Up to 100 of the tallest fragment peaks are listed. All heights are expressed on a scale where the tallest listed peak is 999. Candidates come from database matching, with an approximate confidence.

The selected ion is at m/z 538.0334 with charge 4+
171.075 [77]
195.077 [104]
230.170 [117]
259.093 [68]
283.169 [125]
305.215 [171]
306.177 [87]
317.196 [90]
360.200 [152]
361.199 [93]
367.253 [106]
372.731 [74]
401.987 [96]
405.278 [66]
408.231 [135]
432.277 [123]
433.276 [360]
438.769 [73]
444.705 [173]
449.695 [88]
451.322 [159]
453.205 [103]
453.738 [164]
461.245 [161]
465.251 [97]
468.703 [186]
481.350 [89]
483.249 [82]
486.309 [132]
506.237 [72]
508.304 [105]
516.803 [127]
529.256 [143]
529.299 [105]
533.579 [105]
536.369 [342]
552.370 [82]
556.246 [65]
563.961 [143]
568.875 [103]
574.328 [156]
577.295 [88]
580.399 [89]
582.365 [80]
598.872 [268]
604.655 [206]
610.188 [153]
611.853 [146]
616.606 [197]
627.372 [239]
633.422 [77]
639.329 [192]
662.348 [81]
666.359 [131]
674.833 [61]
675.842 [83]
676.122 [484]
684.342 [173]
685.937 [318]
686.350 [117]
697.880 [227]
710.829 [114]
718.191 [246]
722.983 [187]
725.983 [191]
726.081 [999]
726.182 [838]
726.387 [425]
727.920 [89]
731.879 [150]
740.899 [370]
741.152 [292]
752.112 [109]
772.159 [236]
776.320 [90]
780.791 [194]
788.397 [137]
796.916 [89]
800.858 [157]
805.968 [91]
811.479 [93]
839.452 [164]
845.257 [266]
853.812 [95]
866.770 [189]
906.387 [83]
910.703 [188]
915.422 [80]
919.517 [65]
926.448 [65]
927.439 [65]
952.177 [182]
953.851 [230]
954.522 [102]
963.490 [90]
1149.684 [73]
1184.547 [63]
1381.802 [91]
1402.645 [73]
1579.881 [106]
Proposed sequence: [TMTpro]-QISDGEREELNLTANR - highly likely
Formula: C82[13C]7H150N26[15N]2O33 | Theoretical neutral mass: 2148.1096 Da | Cleavages seen: 5 of 15 | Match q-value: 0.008 | Species: Homo sapiens | Observed mass: 2148.104 Da | Order not fixed by the main ion series: I2-E9, L10-N11, A14-R16
Fragment ions: 433.276 b1; 305.215 cleaved tag; 461.245 y4; 574.328 y5; 360.200 y3; 788.397 b11^2+; 405.278 a1; 674.833 b9^2+

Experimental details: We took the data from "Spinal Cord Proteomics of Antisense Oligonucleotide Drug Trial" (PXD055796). Taxon: Homo sapiens. The peptides come from proteins digested with trypsin. Recorded with HCD fragmentation (instrument: Orbitrap Astral).